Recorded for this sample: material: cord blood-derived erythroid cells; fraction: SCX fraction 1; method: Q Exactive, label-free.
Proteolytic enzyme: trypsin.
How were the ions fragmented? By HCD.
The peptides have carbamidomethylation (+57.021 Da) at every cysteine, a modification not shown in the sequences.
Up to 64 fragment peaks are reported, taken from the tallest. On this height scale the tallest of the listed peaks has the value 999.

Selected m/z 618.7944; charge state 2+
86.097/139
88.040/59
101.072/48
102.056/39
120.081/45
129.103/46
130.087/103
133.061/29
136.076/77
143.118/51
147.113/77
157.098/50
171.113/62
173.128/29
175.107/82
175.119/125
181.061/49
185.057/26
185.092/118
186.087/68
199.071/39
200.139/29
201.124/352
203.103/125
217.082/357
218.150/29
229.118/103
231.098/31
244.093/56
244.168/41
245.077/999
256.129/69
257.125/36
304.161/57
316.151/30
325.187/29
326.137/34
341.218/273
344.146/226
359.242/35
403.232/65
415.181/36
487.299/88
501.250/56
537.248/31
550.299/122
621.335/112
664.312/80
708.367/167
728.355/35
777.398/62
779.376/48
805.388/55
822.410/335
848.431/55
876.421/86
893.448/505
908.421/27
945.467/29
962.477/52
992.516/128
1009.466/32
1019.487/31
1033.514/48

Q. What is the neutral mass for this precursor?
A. The calculation (m/z − 1.00728) × 2 returns 1235.574 Da.

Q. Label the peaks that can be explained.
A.
175.119,y1
304.161,y2
403.232,y3
550.299,y4
621.335,y5
708.367,y6
822.410,y7
893.448,y8
992.516,y9
245.077,b2
344.146,b3
415.181,b4
805.388,y7-NH3
876.421,y8-NH3
326.137,b3-H2O
88.040,a1
217.082,a2
316.151,a3
143.118,internal-VA-CO
171.113,internal-VA
186.087,internal-AN
201.124,internal-Q[+0.9840]V-CO
229.118,internal-Q[+0.9840]V
102.056,imm E
120.081,imm F

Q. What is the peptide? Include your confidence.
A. DQ[+0.9840]VANSAFVER
Certainty: 99%

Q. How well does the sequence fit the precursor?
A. Compared with the calculated m/z (618.7964), the error amounts to -3.2 ppm.

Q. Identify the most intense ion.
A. At m/z 245.077 the ion is b2, which denotes the first 2 residues (DQ), charge 1+.

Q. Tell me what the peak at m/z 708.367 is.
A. m/z 708.367 = y6; the last 6 residues (SAFVER), charge 1+.

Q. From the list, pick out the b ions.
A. b2, b3 and b4.